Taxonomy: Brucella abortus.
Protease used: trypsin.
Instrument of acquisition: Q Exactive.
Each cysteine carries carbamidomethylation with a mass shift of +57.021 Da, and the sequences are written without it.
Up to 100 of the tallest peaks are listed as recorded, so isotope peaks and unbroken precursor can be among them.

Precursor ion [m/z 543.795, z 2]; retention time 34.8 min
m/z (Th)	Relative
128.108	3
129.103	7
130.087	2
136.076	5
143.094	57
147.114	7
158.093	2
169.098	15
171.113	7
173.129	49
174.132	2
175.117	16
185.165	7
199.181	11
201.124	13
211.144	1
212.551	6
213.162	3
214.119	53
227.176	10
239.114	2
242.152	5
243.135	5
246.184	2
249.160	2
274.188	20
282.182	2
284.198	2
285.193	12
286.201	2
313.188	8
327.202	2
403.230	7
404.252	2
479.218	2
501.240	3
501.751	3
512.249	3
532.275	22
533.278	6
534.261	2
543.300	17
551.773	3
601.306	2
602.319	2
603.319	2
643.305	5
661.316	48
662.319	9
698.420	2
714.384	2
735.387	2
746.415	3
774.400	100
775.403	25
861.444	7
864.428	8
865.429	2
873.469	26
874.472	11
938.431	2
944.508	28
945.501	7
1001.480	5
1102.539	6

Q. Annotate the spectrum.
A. y1 (175.117), y2 (274.188), y3 (403.230), y4 (532.275), y5 (661.316), y6 (774.400), y7 (873.469), y8 (944.508), b3 (214.119), b4 (313.188), y1-NH3 (158.093), y5-H2O (643.305), a4 (285.193), int(AV) (171.113), int(VL-CO) (185.165), int(VL) (213.162), int(AAV) (242.152), int(LE) (243.135), int(AVL) (284.198), y4 isotope (533.278), y5 isotope (662.319), y6 isotope (775.403), y7 isotope (874.472)

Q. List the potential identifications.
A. AAAVLEEEVR [99%]
Probably mixed in: TVILVTHETTESAVK, charge 3, m/z 543.30; its peaks: y1 (147.114), b2 (201.124), y2 (246.184), y4 (404.252), y7 (735.387), y8 (864.428), y10 (1102.539)